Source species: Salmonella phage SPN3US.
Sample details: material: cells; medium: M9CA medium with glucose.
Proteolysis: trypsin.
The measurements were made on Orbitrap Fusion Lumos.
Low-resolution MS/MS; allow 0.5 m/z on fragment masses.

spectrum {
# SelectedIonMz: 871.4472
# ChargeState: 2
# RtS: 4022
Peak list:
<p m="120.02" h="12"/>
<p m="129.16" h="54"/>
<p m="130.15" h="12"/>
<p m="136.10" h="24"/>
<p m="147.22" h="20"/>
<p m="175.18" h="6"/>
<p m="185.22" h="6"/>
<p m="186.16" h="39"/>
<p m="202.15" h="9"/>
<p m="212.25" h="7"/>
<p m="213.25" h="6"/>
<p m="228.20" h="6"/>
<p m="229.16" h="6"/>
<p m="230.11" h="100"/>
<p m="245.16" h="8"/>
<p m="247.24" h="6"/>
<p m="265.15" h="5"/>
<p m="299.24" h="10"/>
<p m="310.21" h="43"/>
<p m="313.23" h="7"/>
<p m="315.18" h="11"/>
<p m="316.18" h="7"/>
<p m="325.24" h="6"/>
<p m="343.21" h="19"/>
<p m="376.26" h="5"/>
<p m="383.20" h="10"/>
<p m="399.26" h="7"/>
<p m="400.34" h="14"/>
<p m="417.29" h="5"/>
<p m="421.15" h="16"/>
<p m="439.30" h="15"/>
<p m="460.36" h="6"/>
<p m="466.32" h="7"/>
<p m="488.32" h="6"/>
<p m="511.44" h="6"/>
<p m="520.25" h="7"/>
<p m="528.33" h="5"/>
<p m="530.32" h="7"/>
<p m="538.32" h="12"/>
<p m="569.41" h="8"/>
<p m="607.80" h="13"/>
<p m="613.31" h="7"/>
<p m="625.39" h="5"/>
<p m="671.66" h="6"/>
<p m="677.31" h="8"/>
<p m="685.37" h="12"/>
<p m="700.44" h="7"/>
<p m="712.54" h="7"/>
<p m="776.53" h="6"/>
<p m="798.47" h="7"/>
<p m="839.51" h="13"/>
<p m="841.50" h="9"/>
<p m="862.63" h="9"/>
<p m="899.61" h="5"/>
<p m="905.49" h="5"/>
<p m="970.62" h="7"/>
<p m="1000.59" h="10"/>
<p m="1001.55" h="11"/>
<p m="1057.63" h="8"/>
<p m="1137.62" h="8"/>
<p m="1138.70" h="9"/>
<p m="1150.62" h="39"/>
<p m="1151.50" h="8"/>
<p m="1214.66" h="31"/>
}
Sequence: DNIGKPM(ox)ATLFVEYK
Confidence: very strong
Formula: C79H124N18O24S; Theoretical neutral mass: 1740.8757 Da; Error: +2.4 ppm; Bond coverage: 13 of 14
Fragment annotation: immonium F = 120.02, y1-H2O+ = 129.16, immonium Y = 136.10, y1+ = 147.22, a2+ = 202.15, b2-H2O+ = 212.25, b2+ = 230.11, y2+ = 310.21, a3+ = 315.18, b3-H2O+ = 325.24, b3+ = 343.21, b4-NH3+ = 383.20, b4+ = 400.34, y3+ = 439.30, b5-NH3+ = 511.44, b5+ = 528.33, y4+ = 538.32, y10++ = 607.80, b6+ = 625.39, y5+ = 685.37, y12++ = 700.44, y6+ = 798.47, precursor-H2O++ = 862.63, y7+ = 899.61, y8+ = 970.62, b10+ = 1057.63, y10+ = 1214.66